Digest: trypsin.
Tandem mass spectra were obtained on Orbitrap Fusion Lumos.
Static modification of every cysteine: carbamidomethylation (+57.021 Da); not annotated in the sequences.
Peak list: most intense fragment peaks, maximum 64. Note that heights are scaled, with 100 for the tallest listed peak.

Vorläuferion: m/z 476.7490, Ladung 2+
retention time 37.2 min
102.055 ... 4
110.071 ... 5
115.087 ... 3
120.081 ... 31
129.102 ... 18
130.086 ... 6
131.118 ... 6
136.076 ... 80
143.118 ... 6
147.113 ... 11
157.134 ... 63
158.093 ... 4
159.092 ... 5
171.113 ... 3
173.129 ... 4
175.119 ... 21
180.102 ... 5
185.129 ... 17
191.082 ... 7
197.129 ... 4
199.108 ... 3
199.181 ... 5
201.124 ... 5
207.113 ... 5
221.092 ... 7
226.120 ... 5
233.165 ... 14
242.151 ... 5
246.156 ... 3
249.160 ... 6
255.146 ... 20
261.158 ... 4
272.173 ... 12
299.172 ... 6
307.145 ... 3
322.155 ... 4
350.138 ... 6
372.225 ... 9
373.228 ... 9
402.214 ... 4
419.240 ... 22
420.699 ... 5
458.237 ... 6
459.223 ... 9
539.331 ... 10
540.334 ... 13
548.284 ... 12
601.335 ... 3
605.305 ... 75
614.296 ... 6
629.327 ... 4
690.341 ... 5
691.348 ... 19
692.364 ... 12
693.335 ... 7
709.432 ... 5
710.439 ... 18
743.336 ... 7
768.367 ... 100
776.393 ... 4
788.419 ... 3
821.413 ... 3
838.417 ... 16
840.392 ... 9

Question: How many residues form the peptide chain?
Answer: It has 8 residues.

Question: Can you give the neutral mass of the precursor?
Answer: It is 951.483 Da, since (m/z − 1.00728) × 2 gives that value.

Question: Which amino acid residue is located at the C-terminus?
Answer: Arginine, symbol R.

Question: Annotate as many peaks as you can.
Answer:
ion	m/z
y1 +R	175.12
y2 +P	272.17
y3 +F	419.24
y4 +E	548.28
y5 +G	605.31
y6 +Y	768.37
b2 +AL	185.13
y1-NH3	158.09
y2-NH3	255.15
y3-NH3	402.21
a2	157.13
internal-YG	221.09
internal-YGE	350.14
imm. E	102.06
imm. F	120.08
imm. Y	136.08

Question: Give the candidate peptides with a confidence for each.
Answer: ALYGEFPR - 99%

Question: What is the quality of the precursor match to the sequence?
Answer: Calc. m/z 476.7480, error +2.1 ppm.